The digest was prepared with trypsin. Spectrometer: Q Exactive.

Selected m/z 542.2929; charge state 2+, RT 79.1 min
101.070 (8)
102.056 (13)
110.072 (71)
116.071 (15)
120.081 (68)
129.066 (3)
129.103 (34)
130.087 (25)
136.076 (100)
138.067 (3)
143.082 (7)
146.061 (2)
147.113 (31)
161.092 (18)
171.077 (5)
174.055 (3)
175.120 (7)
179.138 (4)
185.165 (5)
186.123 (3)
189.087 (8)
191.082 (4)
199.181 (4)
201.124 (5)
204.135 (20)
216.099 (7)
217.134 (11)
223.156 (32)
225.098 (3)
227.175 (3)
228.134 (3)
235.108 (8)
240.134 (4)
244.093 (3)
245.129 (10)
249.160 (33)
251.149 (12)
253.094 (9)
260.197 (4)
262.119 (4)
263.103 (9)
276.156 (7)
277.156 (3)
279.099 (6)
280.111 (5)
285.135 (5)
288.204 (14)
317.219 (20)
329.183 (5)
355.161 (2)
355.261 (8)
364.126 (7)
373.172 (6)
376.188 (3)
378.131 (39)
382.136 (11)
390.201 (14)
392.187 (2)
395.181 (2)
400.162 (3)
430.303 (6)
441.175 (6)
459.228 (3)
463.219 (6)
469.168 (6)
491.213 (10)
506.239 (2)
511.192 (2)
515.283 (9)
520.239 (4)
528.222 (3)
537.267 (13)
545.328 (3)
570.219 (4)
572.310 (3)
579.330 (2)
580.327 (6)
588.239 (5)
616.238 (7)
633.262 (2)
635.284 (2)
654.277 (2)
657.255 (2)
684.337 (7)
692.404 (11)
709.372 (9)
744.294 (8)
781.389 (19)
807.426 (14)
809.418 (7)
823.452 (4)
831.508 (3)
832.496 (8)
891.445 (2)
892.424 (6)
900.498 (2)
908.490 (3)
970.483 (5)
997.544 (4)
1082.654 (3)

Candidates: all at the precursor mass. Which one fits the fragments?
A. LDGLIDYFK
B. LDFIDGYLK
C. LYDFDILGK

C. The b and y ions that match come to 2 for A, 4 for B and 11 for C.

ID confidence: 99%
Peak identities: y1 = 147.113 | y2 = 204.135 | y3 = 317.219 | y4 = 430.303 | y5 = 545.328 | y6 = 692.404 | y7 = 807.426 | y8 = 970.483 | b2 = 277.156 | b3 = 392.187 | b5 = 654.277 | y1-H2O = 129.103 | y1-NH3 = 130.087 | y2-H2O = 186.123 | a2 = 249.160 | int(FDI) = 376.188 | int(DFD) = 378.131 | int(DFDI) = 491.213 | imm. F = 120.081 | imm. Y = 136.076
Likely also present: TSEDHFQPFFNEK, 3+, precursor 542.58. Ions: b2 = 189.087 | y2 = 276.156 | y3 = 390.201 | y4 = 537.267 | b5 = 570.219 | y5 = 684.337 | y6 = 781.389